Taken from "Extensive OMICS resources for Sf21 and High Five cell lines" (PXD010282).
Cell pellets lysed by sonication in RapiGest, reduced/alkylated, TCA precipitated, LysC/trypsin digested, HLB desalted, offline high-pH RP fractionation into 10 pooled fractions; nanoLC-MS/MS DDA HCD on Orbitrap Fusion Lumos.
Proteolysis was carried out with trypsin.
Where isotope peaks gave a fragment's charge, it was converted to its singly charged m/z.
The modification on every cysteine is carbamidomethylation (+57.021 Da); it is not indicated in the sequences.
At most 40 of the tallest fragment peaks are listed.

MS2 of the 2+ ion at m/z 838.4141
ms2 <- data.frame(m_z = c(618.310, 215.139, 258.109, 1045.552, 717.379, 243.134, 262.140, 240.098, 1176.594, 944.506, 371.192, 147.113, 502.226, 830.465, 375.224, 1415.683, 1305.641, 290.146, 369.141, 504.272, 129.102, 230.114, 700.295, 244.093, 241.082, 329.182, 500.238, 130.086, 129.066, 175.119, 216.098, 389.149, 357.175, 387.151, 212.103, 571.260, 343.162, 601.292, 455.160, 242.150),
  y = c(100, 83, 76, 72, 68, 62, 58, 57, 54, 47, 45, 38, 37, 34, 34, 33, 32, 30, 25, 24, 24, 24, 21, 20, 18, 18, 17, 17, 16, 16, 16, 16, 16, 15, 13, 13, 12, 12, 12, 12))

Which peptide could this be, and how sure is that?
IEQEMTNLVNELDK
Confidence in the match: firm

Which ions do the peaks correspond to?
147.11: y1 +K
262.14: y2 +D
375.22: y3 +L
504.27: y4 +E
618.31: y5 +N
717.38: y6 +V
830.47: y7 +L
944.51: y8 +N
1045.55: y9 +T
1176.59: y10 +M
1305.64: y11 +E
243.13: b2 +IE
371.19: b3 +Q
500.24: b4 +E
129.10: y1-H2O
130.09: y1-NH3
1415.68: y12-H2O
215.14: a2
216.10: int(TN)
230.11: int(EQ-CO)
240.10: int(EQ-H2O)
244.09: int(NE)
258.11: int(EQ)
329.18: int(TNL)
343.16: int(VNE)
357.18: int(NEL)
369.14: int(EQE-H2O)
387.15: int(EQE)
389.15: int(QEM)

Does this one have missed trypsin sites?
It has none.